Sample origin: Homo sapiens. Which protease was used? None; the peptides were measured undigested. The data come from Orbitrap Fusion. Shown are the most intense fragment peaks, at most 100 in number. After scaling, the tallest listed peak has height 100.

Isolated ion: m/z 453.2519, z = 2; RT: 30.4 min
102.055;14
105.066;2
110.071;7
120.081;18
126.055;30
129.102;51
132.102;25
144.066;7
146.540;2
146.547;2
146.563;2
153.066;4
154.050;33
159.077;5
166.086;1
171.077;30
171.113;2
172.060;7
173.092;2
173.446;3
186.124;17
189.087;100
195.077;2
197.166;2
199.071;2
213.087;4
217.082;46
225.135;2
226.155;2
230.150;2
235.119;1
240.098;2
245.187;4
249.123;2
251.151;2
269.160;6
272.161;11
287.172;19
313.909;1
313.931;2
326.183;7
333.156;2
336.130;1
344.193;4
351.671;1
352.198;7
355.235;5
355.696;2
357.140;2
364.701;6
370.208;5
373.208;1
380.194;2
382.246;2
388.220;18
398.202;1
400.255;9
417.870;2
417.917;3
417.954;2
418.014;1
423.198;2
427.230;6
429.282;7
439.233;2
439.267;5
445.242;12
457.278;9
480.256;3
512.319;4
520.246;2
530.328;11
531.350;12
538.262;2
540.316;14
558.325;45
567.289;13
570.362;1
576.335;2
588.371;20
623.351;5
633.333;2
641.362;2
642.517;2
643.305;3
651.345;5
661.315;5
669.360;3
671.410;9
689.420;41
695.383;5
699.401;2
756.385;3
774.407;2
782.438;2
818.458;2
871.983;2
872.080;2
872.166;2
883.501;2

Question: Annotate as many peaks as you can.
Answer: {"a2": 189.09, "b2": 217.08, "y7": 689.42, "y1": 132.10, "y6": 588.37, "int. TGK": 287.17, "int. TGKT": 388.22, "imm. E": 102.06, "y5": 531.35, "int. TGL": 272.16, "int. KTGL": 400.26, "y7-18": 671.41, "int. TGK-18": 269.16, "b7": 661.32, "y2": 245.19, "int. GKTG": 344.19, "b7-18": 643.31, "b8-18": 756.39, "b8": 774.41, "b4-18": 357.14, "b2-18": 199.07, "y8": 818.46, "y6-18": 570.36}

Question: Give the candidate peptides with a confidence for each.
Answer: SETGKTGLI (0.99)